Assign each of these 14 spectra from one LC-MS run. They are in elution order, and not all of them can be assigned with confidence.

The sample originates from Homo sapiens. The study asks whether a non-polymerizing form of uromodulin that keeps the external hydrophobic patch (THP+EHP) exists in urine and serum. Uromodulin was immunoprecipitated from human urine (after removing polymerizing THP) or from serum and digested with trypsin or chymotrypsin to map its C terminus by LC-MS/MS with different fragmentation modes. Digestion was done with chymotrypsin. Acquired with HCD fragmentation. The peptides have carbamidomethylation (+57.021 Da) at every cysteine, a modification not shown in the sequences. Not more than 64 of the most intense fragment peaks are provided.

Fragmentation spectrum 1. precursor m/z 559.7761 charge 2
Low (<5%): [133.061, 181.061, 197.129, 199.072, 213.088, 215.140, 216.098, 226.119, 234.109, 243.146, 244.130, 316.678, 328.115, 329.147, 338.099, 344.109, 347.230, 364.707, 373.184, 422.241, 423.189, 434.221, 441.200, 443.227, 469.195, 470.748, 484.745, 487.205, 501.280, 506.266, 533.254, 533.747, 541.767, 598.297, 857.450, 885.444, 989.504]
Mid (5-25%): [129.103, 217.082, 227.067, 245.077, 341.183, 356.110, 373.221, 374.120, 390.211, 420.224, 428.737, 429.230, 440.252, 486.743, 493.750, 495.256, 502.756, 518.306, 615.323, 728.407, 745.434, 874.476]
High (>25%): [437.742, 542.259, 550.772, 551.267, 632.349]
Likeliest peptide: EDEINKRTN
Estimated probability: 0.99
Molecular formula: C44H75N15O19; Theoretical neutral mass: 1117.5364 Da; Explained intensity: 75%; Bond coverage: 8 of 8; Source protein: Keratin, type II cytoskeletal 1 (KRT1, P04264); Residues: 271-279
Ion assignments: 133.06 is y1, 216.10 is y2-H2O, 217.08 is a2, 227.07 is b2-H2O, 234.11 is y2, 243.15 is int. NK, 245.08 is b2, 316.68 is y5++, 356.11 is b3-H2O, 364.71 is y6-NH3++, 373.18 is y3-NH3, 373.22 is y6++, 374.12 is b3, 390.21 is y3, 428.74 is y7-H2O++, 429.23 is y7-NH3++, 434.22 is b7-H2O++, 437.74 is y7++, 443.23 is b7++, 469.20 is b4-H2O, 484.75 is b8-H2O++, 486.74 is y8-NH3++, 487.21 is b4, 493.75 is b8++, 495.26 is y8++, 501.28 is y4-NH3, 518.31 is y4, 550.77 is prec-H2O++, 551.27 is prec-NH3++, 615.32 is y5-NH3, 632.35 is y5, 728.41 is y6-NH3, 745.43 is y6, 857.45 is y7-NH3, 874.48 is y7, 885.44 is b7, 989.50 is y8

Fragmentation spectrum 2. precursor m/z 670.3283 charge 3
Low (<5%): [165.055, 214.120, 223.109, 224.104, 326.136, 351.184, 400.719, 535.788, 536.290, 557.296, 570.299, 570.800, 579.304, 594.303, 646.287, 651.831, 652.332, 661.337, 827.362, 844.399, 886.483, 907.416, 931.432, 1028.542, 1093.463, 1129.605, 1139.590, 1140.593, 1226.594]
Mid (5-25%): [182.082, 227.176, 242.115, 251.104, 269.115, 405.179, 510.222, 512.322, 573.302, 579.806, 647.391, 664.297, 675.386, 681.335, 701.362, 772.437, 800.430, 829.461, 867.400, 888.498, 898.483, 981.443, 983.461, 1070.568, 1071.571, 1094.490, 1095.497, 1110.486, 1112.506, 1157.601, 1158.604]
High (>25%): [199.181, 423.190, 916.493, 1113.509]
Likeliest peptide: RDSTIQVVENGESSQGRF
Estimated probability: 0.90
Molecular formula: C82H133N27O32; Theoretical neutral mass: 2007.9610 Da; Explained intensity: 11%; Bond coverage: 9 of 17; Source protein: Uromodulin (UMOD, P07911); Residues: 531-548
Ion assignments: 351.18 is b6++, 400.72 is b7++, 573.30 is b5, 594.30 is y5, 681.34 is y6, 701.36 is b6, 772.44 is a7, 800.43 is b7, 844.40 is b16++, 867.40 is y8, 981.44 is y9, 1028.54 is b9, 1093.46 is y10-NH3, 1110.49 is y10

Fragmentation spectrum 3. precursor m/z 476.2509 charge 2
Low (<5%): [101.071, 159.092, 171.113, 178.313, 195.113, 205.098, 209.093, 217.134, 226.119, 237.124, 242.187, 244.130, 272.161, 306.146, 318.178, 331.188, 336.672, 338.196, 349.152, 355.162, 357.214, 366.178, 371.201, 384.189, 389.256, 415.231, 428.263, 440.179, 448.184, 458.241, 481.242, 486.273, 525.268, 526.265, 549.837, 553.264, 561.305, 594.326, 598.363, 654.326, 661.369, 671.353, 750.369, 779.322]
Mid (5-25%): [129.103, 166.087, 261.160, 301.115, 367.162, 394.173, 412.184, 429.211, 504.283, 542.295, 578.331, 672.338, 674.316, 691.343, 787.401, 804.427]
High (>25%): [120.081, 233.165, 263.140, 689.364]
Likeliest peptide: FLKDGQPF
Estimated probability: 0.99
Molecular formula: C46H66N10O12; Theoretical neutral mass: 950.4862 Da; Explained intensity: 70%; Bond coverage: 7 of 7; Source protein: Beta-galactosidase (GLB1, P16278); Residues: 41-48
Ion assignments: 101.07 is Imm-Q, 120.08 is Imm-F, 166.09 is y1, 226.12 is int. QP, 233.17 is a2, 242.19 is int. LK, 244.13 is b4-NH3++, 261.16 is b2, 263.14 is y2, 301.12 is int. DGQ, 336.67 is b6-NH3++, 357.21 is int. LKD, 389.26 is b3, 429.21 is int. KDGQ, 486.27 is b4-H2O, 504.28 is b4, 561.31 is b5, 661.37 is a6, 671.35 is b6-H2O, 672.34 is b6-NH3, 674.32 is y6-NH3, 689.36 is b6, 691.34 is y6, 787.40 is y7-NH3, 804.43 is y7

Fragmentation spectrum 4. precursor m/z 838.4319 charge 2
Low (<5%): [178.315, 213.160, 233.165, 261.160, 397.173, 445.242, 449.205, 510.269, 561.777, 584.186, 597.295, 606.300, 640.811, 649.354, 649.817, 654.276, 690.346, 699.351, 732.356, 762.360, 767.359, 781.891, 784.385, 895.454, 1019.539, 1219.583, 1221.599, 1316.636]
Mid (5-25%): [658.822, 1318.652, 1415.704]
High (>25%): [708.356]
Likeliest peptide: IFPPSDEQLKSGTASV
Estimated probability: 0.90
Molecular formula: C74H118N18O26; Theoretical neutral mass: 1674.8465 Da; Explained intensity: 74%; Bond coverage: 6 of 15
Ion assignments: 233.17 is a2, 261.16 is b2, 397.17 is int. PPSD, 510.27 is y10++, 649.35 is y7, 654.28 is int. PPSDEQ, 699.35 is y14-H2O++, 708.36 is y14++, 781.89 is y15++, 1019.54 is y10, 1221.60 is y12, 1318.65 is y13, 1415.70 is y14

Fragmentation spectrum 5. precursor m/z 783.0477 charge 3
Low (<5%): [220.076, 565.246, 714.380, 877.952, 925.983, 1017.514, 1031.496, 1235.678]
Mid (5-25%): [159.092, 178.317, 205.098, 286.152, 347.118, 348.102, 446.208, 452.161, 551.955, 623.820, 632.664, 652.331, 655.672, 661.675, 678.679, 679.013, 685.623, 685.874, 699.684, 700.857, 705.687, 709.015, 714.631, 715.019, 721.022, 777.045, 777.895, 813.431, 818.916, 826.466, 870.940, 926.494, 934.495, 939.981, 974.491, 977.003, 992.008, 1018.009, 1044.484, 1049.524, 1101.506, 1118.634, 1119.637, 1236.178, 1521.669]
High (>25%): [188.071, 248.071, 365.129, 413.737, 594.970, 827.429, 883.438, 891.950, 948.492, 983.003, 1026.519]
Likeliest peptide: RERRLDYQEGPPGVEISCW
Estimated probability: 0.99
Molecular formula: C101H155N31O32S; Theoretical neutral mass: 2346.1175 Da; Explained intensity: 57%; Bond coverage: 11 of 18; Source protein: Inter-alpha-trypsin inhibitor heavy chain H4 (ITIH4, Q14624); Residues: 908-926
Ion assignments: 159.09 is Imm-W, 205.10 is y1, 220.08 is int. SC-CO, 248.07 is int. SC, 286.15 is b2, 347.12 is y2-H2O, 365.13 is y2, 413.74 is b6++, 452.16 is y3, 565.25 is y4, 623.82 is b9++, 652.33 is b10++, 700.86 is b11++, 777.05 is prec-H2O+++, 777.90 is b13++, 818.92 is b14-NH3++, 826.47 is b6, 827.43 is b14++, 883.44 is b15-NH3++, 891.95 is b15++, 939.98 is b16-NH3++, 948.49 is b16++, 983.00 is b17-H2O++, 992.01 is b17++, 1031.50 is y17++, 1044.48 is y9, 1101.51 is y10, 1521.67 is y13

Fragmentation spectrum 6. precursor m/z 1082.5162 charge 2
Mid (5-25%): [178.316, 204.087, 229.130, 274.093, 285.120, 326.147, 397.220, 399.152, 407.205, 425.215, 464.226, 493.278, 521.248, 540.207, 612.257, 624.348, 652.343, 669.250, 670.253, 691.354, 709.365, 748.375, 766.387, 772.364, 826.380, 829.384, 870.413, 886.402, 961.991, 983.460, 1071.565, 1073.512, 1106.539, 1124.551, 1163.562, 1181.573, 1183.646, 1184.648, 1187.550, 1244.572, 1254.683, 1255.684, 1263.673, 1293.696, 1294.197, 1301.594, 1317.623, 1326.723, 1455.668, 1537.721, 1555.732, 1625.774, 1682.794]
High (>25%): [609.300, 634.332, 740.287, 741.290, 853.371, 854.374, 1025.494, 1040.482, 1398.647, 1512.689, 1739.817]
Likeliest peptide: GGPGGVGGLGGPGGFGPGGYPGGIHE
Estimated probability: 0.99
Molecular formula: C96H138N28O30; Theoretical neutral mass: 2163.0134 Da; Explained intensity: 59%; Bond coverage: 18 of 25; Source protein: Keratin, type II cytoskeletal 2 epidermal (KRT2, P35908); Residues: 127-152
Ion assignments: 285.12 is y2, 326.15 is b5, 397.22 is a6, 407.21 is b6-H2O, 425.22 is b6, 464.23 is b7-H2O, 521.25 is b8-H2O, 609.30 is y6, 624.35 is a9, 634.33 is b9-H2O, 652.34 is b9, 691.35 is b10-H2O, 709.37 is b10, 748.38 is b11-H2O, 766.39 is b11, 772.36 is y7, 829.38 is y8, 870.41 is y20++, 886.40 is y9, 983.46 is y10, 1025.49 is y24++, 1040.48 is y11, 1073.51 is prec-H2O++, 1106.54 is b15-H2O, 1124.55 is b15, 1163.56 is b16-H2O, 1181.57 is b16, 1187.55 is y12, 1244.57 is y13, 1301.59 is y14, 1398.65 is y15, 1455.67 is y16, 1512.69 is y17, 1537.72 is b20-H2O, 1555.73 is b20, 1625.77 is y18, 1682.79 is y19, 1739.82 is y20

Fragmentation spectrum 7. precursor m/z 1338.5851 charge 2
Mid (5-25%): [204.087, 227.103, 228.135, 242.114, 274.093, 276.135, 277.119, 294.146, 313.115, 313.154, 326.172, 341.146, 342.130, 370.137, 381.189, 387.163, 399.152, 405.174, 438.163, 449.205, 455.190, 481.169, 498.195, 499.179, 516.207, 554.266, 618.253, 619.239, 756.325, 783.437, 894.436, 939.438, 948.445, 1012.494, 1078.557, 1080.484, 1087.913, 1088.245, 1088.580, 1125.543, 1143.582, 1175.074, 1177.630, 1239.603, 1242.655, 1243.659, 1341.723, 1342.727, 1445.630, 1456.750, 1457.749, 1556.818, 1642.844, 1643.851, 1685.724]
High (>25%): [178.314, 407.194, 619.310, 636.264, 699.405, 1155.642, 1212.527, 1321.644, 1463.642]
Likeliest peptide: ESNGQPENNYKTTPPMLDSDGSFF isolated at M+1
Estimated probability: 0.60
Ion assignments: 313.12 is b3-H2O, 313.15 is y2, 370.14 is b4-H2O, 498.20 is b5-H2O, 499.18 is b5-NH3, 516.21 is b5, 1080.48 is y19++, 1212.53 is y11, 1445.63 is b13-H2O, 1463.64 is b13

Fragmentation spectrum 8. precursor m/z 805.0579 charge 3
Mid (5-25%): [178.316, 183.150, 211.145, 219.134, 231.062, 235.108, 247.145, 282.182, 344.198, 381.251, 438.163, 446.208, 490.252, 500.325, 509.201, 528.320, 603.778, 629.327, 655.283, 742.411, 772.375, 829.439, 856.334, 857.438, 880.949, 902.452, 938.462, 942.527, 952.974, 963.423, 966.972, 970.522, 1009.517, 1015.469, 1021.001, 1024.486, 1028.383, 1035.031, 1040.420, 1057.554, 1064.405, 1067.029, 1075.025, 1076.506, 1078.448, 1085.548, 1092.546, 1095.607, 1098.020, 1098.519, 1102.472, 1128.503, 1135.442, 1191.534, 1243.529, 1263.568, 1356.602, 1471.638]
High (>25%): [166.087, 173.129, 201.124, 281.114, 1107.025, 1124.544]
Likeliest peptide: TVGN[+0.9840]NKTLLDIDNTRM[+15.9949]TLDDF
Estimated probability: 0.85
Alternatives: TVGNN[+0.9840]KTLLDIDNTRM[+15.9949]TLDDF (prob. 0.10)
The fragments leave the site open.
Molecular formula: C101H165N27O39S; Theoretical neutral mass: 2412.1479 Da; Explained intensity: 50%; Bond coverage: 12 of 20; Source protein: Keratin, type I cytoskeletal 9 (KRT9, P35527); Residues: 219-239
Ion assignments (first sequence): 166.09 is y1, 173.13 is a2, 201.12 is b2, 231.06 is int. DD, 281.11 is y2, 829.44 is b8, 902.45 is b16++, 942.53 is b9, 952.97 is b17++, 1009.52 is b18++, 1021.00 is y17++, 1057.55 is b10, 1067.03 is b19++, 1075.03 is y19-CH4SO++, 1098.02 is y19-H2O++, 1098.52 is y19-NH3++, 1107.03 is y19++, 1124.54 is b20++, 1128.50 is y9, 1243.53 is y10, 1356.60 is y11, 1471.64 is y12

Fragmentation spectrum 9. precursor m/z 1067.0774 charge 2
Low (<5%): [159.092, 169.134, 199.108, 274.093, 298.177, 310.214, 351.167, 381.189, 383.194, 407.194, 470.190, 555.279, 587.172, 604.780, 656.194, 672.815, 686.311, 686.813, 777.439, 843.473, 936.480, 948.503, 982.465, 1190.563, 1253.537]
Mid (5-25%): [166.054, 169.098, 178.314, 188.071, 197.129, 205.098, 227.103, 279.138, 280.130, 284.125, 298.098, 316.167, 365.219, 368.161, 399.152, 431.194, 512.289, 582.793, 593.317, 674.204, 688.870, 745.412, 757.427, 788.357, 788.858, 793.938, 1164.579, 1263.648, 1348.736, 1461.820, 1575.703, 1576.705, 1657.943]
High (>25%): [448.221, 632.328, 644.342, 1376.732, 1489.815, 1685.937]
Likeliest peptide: RHIADLAGNSEVILPVPAFN
Estimated probability: 0.99
Molecular formula: C96H153N27O28; Theoretical neutral mass: 2132.1378 Da; Explained intensity: 74%; Bond coverage: 11 of 19; Source protein: Alpha-enolase (ENO1, P06733); Residues: 132-151
Ion assignments: 169.10 is int. PA, 169.13 is int. PV-CO, 197.13 is int. PV, 280.13 is y2, 310.21 is int. LPV, 316.17 is int. PAF, 351.17 is y3, 365.22 is int. PVPA, 431.19 is y4-NH3, 448.22 is y4, 512.29 is int. PVPAF, 582.79 is b11++, 593.32 is b5, 632.33 is b12++, 644.34 is y6, 688.87 is b13++, 745.41 is b14++, 757.43 is y7, 777.44 is b7, 793.94 is b15++, 843.47 is b16++, 948.50 is b9, 1164.58 is b11, 1263.65 is b12, 1348.74 is a13, 1376.73 is b13, 1461.82 is a14, 1489.82 is b14, 1657.94 is a16, 1685.94 is b16

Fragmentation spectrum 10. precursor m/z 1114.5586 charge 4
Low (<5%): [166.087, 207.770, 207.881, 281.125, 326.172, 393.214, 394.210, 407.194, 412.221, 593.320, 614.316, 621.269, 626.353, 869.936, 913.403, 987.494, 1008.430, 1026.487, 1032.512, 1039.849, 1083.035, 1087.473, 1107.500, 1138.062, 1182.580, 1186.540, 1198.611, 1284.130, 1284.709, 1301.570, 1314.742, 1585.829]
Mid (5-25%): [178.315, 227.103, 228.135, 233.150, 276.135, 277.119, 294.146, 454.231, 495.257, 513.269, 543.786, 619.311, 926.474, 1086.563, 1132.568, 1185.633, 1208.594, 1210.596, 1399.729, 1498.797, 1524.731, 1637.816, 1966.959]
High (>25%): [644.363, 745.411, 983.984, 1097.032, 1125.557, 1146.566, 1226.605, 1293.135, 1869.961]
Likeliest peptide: GGPSVFLFPPKPKDTLMISRTPEVTCVVVDVSHEDPEVQF isolated at M+1
Estimated probability: 0.60
Ion assignments: 166.09 is y1, 276.14 is y2-H2O, 277.12 is y2-NH3, 281.13 is b4-H2O, 294.15 is y2, 393.21 is y3, 619.31 is y5, 1087.47 is y9, 1186.54 is y10, 1301.57 is y11

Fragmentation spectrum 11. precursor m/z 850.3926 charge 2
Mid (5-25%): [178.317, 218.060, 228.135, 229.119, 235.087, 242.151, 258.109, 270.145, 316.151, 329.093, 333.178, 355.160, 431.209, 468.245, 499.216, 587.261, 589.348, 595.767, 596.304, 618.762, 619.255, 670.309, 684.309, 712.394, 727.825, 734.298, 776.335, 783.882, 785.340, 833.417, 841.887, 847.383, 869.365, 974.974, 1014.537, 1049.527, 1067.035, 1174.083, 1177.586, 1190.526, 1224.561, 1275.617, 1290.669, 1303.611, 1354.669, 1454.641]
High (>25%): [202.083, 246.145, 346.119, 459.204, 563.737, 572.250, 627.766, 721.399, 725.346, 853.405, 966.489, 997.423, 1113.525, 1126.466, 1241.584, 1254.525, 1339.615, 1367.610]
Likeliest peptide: CGQLQM[+15.9949]IQEQISNL + a sodium ion in place of a proton (+21.982 Da) (site open)
Estimated probability: 0.90
Source protein: Keratin, type I cytoskeletal 9 (KRT9, P35527); Residues: 406-419
Ion assignments: 202.08 is int. SN, 218.06 is b2, 228.14 is y2-H2O, 229.12 is y2-NH3, 242.15 is int. QL, 246.15 is y2, 316.15 is y3-NH3, 329.09 is b3-NH3, 333.18 is y3, 346.12 is b3, 431.21 is a4, 459.20 is b4, 587.26 is b5, 725.35 is y6, 734.30 is b6, 841.89 is prec-NH3++, 847.38 is b7, 853.41 is y7, 966.49 is y8, 1049.53 is y9-CH4SO, 1113.53 is y9, 1126.47 is b9, 1177.59 is y10-CH4SO, 1190.53 is b10-CH4SO, 1224.56 is y10-NH3, 1241.58 is y10, 1254.53 is b10, 1290.67 is y11-CH4SO, 1303.61 is b11-CH4SO, 1339.62 is a11, 1354.67 is y11, 1367.61 is b11, 1454.64 is b12

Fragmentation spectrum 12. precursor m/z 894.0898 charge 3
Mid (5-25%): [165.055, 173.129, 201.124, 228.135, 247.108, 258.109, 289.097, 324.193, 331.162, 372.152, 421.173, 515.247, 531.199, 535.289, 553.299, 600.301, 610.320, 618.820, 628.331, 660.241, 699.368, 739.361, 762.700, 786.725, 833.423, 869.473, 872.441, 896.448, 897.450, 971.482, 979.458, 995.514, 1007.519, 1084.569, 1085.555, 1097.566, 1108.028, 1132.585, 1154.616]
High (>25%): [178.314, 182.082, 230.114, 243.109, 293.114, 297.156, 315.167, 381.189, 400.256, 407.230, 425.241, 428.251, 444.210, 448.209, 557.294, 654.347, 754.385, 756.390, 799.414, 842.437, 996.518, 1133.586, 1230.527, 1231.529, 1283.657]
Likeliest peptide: ISNLEAQITDVRQEIECQNQEY
Estimated probability: 0.90
Molecular formula: C111H178N32O43S; Theoretical neutral mass: 2679.2446 Da; Explained intensity: 38%; Bond coverage: 10 of 21; Source protein: Keratin, type I cytoskeletal 9 (KRT9, P35527); Residues: 416-437
Ion assignments: 173.13 is a2, 182.08 is y1, 201.12 is b2, 293.11 is y2-H2O, 297.16 is b3-H2O, 315.17 is b3, 372.15 is int. NQE, 400.26 is a4, 421.17 is y3-H2O, 428.25 is b4, 444.21 is int. SNLE, 531.20 is int. CQNQ, 557.29 is b5, 610.32 is b6-H2O, 628.33 is b6, 739.36 is b7-NH3, 756.39 is b7, 799.41 is b14++, 869.47 is b8, 1085.56 is b10

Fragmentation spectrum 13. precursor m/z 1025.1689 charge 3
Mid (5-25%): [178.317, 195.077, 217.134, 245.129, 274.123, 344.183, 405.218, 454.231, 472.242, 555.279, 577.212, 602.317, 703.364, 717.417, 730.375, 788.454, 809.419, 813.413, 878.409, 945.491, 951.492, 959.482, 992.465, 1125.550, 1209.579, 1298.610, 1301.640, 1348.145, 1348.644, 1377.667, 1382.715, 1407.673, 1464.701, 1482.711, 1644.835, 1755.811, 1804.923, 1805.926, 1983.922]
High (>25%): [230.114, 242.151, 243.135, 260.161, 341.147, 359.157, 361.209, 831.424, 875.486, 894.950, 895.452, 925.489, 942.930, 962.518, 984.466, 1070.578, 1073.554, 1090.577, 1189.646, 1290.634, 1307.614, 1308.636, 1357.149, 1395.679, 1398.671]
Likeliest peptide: ETQITQIEHEVSSSGQ[+0.9840]EVQSSAKEVTQL
Estimated probability: 0.95
Molecular formula: C127H209N35O53; Theoretical neutral mass: 3072.4735 Da; Explained intensity: 70%; Bond coverage: 16 of 27; Source protein: Keratin, type I cytoskeletal 9 (KRT9, P35527); Residues: 346-373
Ion assignments: 230.11 is int. TQ, 242.15 is y2-H2O, 243.14 is y2-NH3, 260.16 is y2, 341.15 is b3-H2O, 344.18 is y3-NH3, 359.16 is b3, 361.21 is y3, 454.23 is b4-H2O, 472.24 is b4, 555.28 is b5-H2O, 717.42 is y6, 788.45 is y7, 875.49 is y8, 878.41 is b16++, 942.93 is b17++, 945.49 is y9-NH3, 962.52 is y9, 992.47 is b18++, 1073.55 is y10-NH3, 1090.58 is y10, 1189.65 is y11, 1209.58 is b10, 1290.63 is b11-H2O, 1298.61 is b24-H2O++, 1301.64 is y24++, 1307.61 is b24++, 1308.64 is b11, 1348.15 is b25-H2O++, 1348.64 is b25-NH3++, 1357.15 is b25++, 1377.67 is b12-H2O, 1395.68 is b12, 1398.67 is b26-H2O++, 1407.67 is b26++, 1464.70 is b13-H2O, 1482.71 is b13, 1755.81 is b16, 1983.92 is b18

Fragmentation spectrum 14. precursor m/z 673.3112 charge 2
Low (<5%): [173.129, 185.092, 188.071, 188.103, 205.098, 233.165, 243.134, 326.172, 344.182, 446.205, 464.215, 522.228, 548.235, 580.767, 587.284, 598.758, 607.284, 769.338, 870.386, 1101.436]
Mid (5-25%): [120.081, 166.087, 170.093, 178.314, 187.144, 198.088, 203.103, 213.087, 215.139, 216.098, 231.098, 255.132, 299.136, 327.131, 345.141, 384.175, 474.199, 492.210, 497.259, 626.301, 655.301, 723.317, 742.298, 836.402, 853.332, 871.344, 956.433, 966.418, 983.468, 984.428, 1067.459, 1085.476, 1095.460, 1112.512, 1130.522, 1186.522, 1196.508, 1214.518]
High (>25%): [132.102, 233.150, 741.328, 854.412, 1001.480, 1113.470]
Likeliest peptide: GGTEFIDELETL with a sodium ion in place of a proton (+21.982 Da); the site is not settled
Estimated probability: 0.90
Source protein: Serine hydroxymethyltransferase, cytosolic (SHMT1, P34896); Residues: 84-95
Ion assignments: 120.08 is Imm-F, 132.10 is y1, 188.10 is a3, 198.09 is b3-H2O, 203.10 is int. TE-CO, 213.09 is int. TE-H2O, 215.14 is y2-H2O, 216.10 is b3, 231.10 is int. TE, 233.15 is y2, 243.13 is int. LE, 327.13 is b4-H2O, 344.18 is y3-H2O, 345.14 is b4, 464.22 is a5, 474.20 is b5-H2O, 492.21 is b5, 587.28 is b6-H2O, 626.30 is y5, 723.32 is y6-H2O, 741.33 is y6, 836.40 is y7-H2O, 853.33 is b8-H2O, 854.41 is y7, 871.34 is b8, 956.43 is a9, 966.42 is b9-H2O, 983.47 is y8-H2O, 984.43 is b9, 1001.48 is y8, 1085.48 is a10, 1095.46 is b10-H2O, 1112.51 is y9-H2O, 1113.47 is b10, 1130.52 is y9, 1186.52 is a11, 1196.51 is b11-H2O, 1214.52 is b11